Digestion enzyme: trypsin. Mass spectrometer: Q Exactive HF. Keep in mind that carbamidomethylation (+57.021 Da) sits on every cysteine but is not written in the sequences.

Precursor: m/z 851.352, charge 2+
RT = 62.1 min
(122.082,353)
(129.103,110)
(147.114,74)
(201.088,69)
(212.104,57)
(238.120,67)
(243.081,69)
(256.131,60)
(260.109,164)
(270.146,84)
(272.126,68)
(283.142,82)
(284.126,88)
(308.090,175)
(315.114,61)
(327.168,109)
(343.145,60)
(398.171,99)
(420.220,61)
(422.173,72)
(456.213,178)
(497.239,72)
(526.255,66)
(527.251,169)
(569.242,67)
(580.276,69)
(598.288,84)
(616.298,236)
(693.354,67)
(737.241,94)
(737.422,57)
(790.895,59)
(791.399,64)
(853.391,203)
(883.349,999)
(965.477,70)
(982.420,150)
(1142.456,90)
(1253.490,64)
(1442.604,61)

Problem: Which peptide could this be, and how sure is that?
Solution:
- VCTAQCVPGCFCDK - almost certain

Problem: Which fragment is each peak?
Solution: 129.10 y(1)-H2O, 147.11 y(1), 260.11 b(2), 315.11 int(PGC), 343.15 b(3)-H2O, 422.17 y(3), 569.24 y(4), 737.24 int(PGCFCD), 883.35 y(7), 982.42 y(8), 1142.46 y(9), 1253.49 y(10)-NH3, 1442.60 y(12)

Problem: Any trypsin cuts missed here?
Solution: There are none.

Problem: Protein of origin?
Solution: Secreted protein, putative (IscW_ISCW015500, B7QP12, Ixodes scapularis), residues 155 to 168.

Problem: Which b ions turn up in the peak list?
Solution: b2.